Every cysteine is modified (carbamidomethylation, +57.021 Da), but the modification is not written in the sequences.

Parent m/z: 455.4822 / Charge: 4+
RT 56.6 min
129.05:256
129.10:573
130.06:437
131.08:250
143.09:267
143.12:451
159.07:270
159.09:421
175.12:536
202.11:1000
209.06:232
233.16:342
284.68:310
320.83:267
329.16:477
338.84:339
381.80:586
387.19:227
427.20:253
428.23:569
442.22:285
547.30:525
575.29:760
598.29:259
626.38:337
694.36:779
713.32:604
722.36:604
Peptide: GRDVFFLTGLDEHGQK (probable)
PTMs: none
Chemical formula: C81H123N23O25
Monoisotopic mass: 1817.9060 Da
Error: -3.5 ppm
Matched intensity: 44%
Bond coverage: 7 of 15
Protein: Methionine--tRNA ligase (metG, A0A0K2GGT8)
Residues: 42-57
Measured neutral mass: 1817.900 Da
Matched peaks:
y1-18 129.10
b3 329.16
b4 428.23
y8(2+) 442.22
a5 547.30
b5 575.29
y5 598.29
a6 694.36
y6 713.32
b6 722.36

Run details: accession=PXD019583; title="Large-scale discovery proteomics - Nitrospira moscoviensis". Sample from Nitrospira moscoviensis. Conditions of this sample: run type: fraction series; strain: M-1; genome: NZ_CP011801.1; material: cells; medium: NOB mineral salts medium with nitrite; setting: membrane bioreactor, steady state; extract: soluble protein fraction, high pH reversed-phase fractionated; fraction: high pH fraction 8. Proteolytic enzyme: trypsin. The spectra were recorded on Q Exactive.